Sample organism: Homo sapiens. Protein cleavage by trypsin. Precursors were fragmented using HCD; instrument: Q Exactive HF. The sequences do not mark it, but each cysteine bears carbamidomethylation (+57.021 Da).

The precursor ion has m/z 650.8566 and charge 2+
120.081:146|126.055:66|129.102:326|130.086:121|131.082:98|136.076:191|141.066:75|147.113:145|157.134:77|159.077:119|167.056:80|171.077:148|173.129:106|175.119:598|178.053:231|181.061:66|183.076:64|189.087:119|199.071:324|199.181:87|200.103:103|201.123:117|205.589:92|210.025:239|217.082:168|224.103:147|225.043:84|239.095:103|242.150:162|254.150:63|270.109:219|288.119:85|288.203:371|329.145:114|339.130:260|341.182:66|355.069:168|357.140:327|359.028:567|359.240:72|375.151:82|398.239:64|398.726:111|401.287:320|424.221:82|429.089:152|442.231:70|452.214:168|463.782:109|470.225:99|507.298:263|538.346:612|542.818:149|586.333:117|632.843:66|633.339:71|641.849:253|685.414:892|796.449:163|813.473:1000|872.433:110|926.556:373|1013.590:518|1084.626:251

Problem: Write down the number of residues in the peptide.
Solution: Peptide length = 11 residues.

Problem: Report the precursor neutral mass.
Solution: From (m/z − 1.00728) × 2 we get 1299.699 Da.

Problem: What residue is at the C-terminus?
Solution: R, arginine.

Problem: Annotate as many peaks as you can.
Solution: y6 = 813.473 | y5 = 685.414 | y4 = 538.346 | y1 = 175.119 | y8 = 1013.590 | y7 = 926.556 | y2 = 288.203 | b4-H2O = 357.140 | b2-H2O = 199.071 | y3 = 401.287 | y8^2 = 507.298 | precursor-H2O^2 = 641.849 | y9 = 1084.626 | b3-H2O = 270.109 | b2 = 217.082 | y6-NH3 = 796.449 | int(LQ) = 242.150 | y9^2 = 542.818 | immonium F = 120.081 | a2 = 189.087 | int(SA) = 159.077 | y10^2 = 586.333 | int(SL) = 201.123 | y6-NH3^2 = 398.726 | y7^2 = 463.782 | int(SL-CO) = 173.129 | b5-H2O = 470.225 | int(SA-CO) = 131.082 | b3 = 288.119 | b4 = 375.151 | int(SA-H2O) = 141.066

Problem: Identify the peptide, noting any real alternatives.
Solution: ESASLQFHILR
P(correct): 99%

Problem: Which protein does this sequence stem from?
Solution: NACHT, LRR and PYD domains-containing protein 13 (NLRP13, Q86W25), residues 627 to 637.

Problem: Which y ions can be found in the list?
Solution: y1, y2, y3, y4, y5, y6, y7, y8, y9 and y10.

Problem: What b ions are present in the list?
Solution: b2, b3 and b4.

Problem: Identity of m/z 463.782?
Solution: Ion y7^2 is the peak at m/z 463.782: the last 7 residues (LQFHILR), charge 2+.